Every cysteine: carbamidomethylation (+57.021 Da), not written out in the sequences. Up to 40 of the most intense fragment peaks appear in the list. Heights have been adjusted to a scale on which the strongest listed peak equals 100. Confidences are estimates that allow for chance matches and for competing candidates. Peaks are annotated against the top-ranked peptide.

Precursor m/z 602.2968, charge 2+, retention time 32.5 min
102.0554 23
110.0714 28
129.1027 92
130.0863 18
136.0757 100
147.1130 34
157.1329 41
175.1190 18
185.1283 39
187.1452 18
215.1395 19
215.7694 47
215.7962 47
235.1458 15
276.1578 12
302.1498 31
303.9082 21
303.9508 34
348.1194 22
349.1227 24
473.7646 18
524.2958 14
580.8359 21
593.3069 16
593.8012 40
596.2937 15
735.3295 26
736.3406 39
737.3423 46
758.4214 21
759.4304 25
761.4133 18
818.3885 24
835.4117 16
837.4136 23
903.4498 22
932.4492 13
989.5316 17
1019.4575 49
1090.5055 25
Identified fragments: y1 +K at 147.1130; y2 +E at 276.1578; y7 at 818.3885; y8 +N at 932.4492; y9 +S at 1019.4575; y10 +A at 1090.5055; b2 +IA at 185.1283; y1-H2O at 129.1027; y1-NH3 at 130.0863; a2 at 157.1329; imm(E) at 102.0554
Sequence: IASNGDEQLEK
Certainty: secure, 99%
Runners-up: none close
Mods: none
Precursor error: +1.0 ppm
Share of listed intensity explained: 32%
Cleavages seen: 6 of 10
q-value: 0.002
Protein match: Rab GTPase-activating protein 1-like (Rabgap1l, A6H6A9)
Order not shown by the fragments: G5-L9

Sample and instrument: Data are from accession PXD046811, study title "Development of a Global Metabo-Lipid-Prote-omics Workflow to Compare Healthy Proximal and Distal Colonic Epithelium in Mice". The sample was obtained from Mus musculus. Recorded for this sample: genotype: wild type; health: healthy. The protease here was trypsin. MS/MS on Q Exactive HF-X, fragmentation by HCD.